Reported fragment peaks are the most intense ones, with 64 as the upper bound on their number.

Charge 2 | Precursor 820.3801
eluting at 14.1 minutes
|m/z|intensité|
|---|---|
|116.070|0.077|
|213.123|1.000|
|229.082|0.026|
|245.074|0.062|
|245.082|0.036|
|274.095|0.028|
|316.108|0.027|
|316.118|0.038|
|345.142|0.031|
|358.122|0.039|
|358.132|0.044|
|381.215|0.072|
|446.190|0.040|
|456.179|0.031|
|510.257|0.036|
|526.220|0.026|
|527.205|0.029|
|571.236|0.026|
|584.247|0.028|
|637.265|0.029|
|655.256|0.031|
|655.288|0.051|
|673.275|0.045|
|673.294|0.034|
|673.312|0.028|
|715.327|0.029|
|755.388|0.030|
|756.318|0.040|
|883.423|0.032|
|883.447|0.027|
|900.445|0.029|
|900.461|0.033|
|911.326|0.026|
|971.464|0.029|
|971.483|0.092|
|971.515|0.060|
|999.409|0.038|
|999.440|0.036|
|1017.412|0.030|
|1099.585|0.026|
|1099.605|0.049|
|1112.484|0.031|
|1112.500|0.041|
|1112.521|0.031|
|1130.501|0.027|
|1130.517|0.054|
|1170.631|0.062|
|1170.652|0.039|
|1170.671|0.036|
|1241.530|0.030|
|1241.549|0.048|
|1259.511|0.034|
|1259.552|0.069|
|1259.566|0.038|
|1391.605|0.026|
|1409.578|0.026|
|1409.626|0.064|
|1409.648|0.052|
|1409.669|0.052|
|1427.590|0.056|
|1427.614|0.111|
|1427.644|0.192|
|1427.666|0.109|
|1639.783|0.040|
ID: GTDEAAGATGDAIEPAPP - very likely
Modifications: none
Intensity explained: 47%
Cleavages seen: 6 of 17
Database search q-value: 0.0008
Organism: Homo sapiens
Peak annotations:
  116.070 y1
  213.123 y2
  345.142 int. ATGD
  381.215 y4
  456.179 b5-H2O
  510.257 y5
  527.205 b6-H2O
  655.256 b8-H2O
  673.275 b8
  756.318 b9-H2O
  999.409 b12-H2O
  1017.412 b12
  1112.484 b13-H2O
  1130.501 b13
  1241.530 b14-H2O
  1259.552 b14
  1409.626 b16-H2O
  1427.614 b16

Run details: Sampled organism(s): Homo sapiens. HLA-DQ affinity purification with SPVL3 antibody from cell pellets, acid elution, offline C18 RP-HPLC fractionation at pH 2 (2-min fractions), with iRT peptides added; nanoLC C18 gradient, TripleTOF 5600, positive mode IDA with CID. Experimental condition: run type: fraction series; strain: IHW09090; material: HLA-homozygous B lymphoblastoid cells; medium: RPMI with 15% fetal bovine serum and sodium pyruvate; extract: HLA-DQ-bound peptides (SPVL3 antibody affinity eluate); fraction: RP-HPLC fraction 18. No enzymatic digestion preceded the measurement of these peptides. MS used: TripleTOF 5600.